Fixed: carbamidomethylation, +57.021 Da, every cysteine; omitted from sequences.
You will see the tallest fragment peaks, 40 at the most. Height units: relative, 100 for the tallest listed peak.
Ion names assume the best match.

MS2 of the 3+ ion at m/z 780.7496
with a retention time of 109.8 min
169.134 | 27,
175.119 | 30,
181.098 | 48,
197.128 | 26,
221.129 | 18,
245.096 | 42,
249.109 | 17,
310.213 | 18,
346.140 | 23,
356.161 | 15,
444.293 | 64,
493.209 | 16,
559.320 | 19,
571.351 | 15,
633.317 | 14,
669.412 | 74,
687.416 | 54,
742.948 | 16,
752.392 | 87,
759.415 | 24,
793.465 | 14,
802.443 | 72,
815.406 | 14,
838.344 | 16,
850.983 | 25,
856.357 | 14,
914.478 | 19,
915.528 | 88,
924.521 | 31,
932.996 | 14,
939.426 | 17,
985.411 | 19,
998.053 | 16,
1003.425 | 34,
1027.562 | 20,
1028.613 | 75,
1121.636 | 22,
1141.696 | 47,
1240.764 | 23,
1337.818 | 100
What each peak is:
ion	m/z
y1 +R	175.12
y4 +GIV	444.29
y5 +D	559.32
y6 +K	687.42
y7 +D	802.44
y8 +L	915.53
y9 +L	1028.61
y10 +L	1141.70
y10^2+	571.35
y11 +V	1240.76
y12 +P	1337.82
y12^2+	669.41
y13^2+ +F	742.95
y14^2+ +T	793.47
y15^2+ +D	850.98
y16^2+ +F	924.52
y17^2+ +F	998.05
b2 +M(+15.99)P	245.10
b3 +T	346.14
b4 +F	493.21
b7 +FDT	856.36
b8 +F	1003.43
b2-64	181.10
b7-18	838.34
b8-64	939.43
b8-18	985.41
precursor-64^3+	759.42
int. PV-28	169.13
int. PV	197.13
int. PVL	310.21
Best hit: M(+15.99)PTFFDTFPVLLLDKDGIVR (prob. 70%); alternatively anything else (prob. 30%)

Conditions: The sample derives from Chlamydomonas reinhardtii. Digestion enzyme: trypsin. The measurements were made on Orbitrap Exploris 480.